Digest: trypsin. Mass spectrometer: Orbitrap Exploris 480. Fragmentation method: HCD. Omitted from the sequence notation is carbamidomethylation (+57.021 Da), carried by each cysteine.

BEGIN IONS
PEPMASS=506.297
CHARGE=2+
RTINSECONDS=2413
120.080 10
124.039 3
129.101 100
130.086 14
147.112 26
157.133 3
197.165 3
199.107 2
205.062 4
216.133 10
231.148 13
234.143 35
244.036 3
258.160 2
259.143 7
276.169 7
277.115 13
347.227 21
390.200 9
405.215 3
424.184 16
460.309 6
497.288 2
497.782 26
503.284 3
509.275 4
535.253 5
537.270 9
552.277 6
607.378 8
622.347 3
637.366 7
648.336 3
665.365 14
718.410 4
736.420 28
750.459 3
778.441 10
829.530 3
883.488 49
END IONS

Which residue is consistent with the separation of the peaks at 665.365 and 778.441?
The interval measures 113.076 and matches leucine or isoleucine (L/I), residue mass 113.084.

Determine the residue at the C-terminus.
Lysine (K)

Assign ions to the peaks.
  120.08 Imm-F
  129.10 y1-H2O
  130.09 y1-NH3
  147.11 y1
  216.13 y2-H2O
  234.14 y2
  258.16 b2-H2O
  259.14 b2-NH3
  276.17 b2
  277.12 int. FE
  347.23 y3
  390.20 int. EFI
  405.22 b3
  424.18 int. FEF
  460.31 y4
  497.29 precursor-H2O^2
  497.78 precursor-NH3^2
  503.28 int. EFIL
  535.25 b4-NH3
  537.27 int. FEFI
  552.28 b4
  607.38 y5
  637.37 a5
  648.34 b5-NH3
  665.37 b5
  718.41 y6-H2O
  736.42 y6
  778.44 b6
  883.49 y7

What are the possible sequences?
KFEFILSK (confident, 99%)

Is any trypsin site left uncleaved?
Cleavage did not occur after K1; the total is 1.

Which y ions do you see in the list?
y1, y2, y3, y4, y5, y6 and y7.

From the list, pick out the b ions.
b2, b3, b4, b5 and b6.

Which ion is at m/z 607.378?
Identity of m/z 607.378: y5 - the last 5 residues (FILSK), charge 1+.